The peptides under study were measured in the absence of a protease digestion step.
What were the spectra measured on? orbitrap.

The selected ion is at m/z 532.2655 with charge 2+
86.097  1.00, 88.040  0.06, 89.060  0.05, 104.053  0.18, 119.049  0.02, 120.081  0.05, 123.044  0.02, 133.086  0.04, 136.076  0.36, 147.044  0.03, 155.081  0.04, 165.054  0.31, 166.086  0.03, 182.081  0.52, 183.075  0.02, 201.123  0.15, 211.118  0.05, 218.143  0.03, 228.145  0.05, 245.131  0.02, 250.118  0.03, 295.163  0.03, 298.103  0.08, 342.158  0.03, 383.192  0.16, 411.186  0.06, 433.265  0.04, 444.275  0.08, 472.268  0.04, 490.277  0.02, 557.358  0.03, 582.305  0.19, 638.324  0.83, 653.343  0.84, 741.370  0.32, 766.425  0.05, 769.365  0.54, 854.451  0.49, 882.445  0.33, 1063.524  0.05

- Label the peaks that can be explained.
  182.081 = y1, 295.163 = y2, 582.305 = y4, 653.343 = y5, 766.425 = y6, 183.075 = b2, 298.103 = b3, 411.186 = b4, 638.324 = b6, 769.365 = b7, 882.445 = b8, 155.081 = a2, 383.192 = a4, 741.370 = a7, 854.451 = a8, 1063.524 = parent, 228.145 = AR internal, 245.131 = ML internal, 472.268 = IARM internal, 86.097 = Imm-L/I, 88.040 = Imm-D, 104.053 = Imm-M, 136.076 = Imm-Y

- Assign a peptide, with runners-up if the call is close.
  [-17.0265]-QADIARMLY
Confidence: very high

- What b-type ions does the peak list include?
  b2, b3, b4, b6, b7 and b8.

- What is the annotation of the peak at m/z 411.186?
  The peak at m/z 411.186 belongs to b4, i.e. the first 4 residues (QADI), charge 1+.

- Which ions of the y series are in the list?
  y1, y2, y4, y5 and y6.

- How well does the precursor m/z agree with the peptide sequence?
  That is an error of -0.3 ppm, since the calculated m/z is 532.2657.